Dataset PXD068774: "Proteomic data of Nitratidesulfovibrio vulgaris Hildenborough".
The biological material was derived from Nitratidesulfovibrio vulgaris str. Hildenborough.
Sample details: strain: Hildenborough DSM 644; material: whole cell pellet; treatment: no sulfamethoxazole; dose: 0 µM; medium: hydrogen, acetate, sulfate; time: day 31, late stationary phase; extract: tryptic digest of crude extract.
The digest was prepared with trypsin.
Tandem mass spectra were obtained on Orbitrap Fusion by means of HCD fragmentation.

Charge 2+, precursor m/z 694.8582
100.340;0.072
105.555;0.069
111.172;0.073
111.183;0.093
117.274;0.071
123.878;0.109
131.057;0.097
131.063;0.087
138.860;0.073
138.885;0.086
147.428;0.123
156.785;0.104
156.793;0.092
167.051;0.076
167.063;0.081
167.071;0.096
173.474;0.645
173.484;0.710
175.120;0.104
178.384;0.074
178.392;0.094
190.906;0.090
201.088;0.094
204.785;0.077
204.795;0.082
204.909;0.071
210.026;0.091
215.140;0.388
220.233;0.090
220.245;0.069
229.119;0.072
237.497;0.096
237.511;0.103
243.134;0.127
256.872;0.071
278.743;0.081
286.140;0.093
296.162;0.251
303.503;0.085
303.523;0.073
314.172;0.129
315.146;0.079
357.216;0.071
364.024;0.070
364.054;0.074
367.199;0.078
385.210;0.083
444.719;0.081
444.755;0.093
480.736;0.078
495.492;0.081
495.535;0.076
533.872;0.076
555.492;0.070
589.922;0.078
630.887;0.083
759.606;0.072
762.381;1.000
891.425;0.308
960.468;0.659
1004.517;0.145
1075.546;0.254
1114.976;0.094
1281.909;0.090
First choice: ELAALEPEDFVR, firm, 99%
Modified residues: none; Mass error: +2.5 ppm; Intensity explained: 32%; Bond coverage: 6 of 11; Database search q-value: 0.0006; Source protein: Riboflavin biosynthesis protein (ribF, Q72EW8); Protein's organism: Nitratidesulfovibrio vulgaris; Stretches of unproven order: E1-L2, P7-V11
Peak identities:
y1	175.120
a2	215.140
b2	243.134
b3-H2O	296.162
b3	314.172
a4	357.216
b4-H2O	367.199
b4	385.210
y6	762.381
y7	891.425
y8	1004.517
y9	1075.546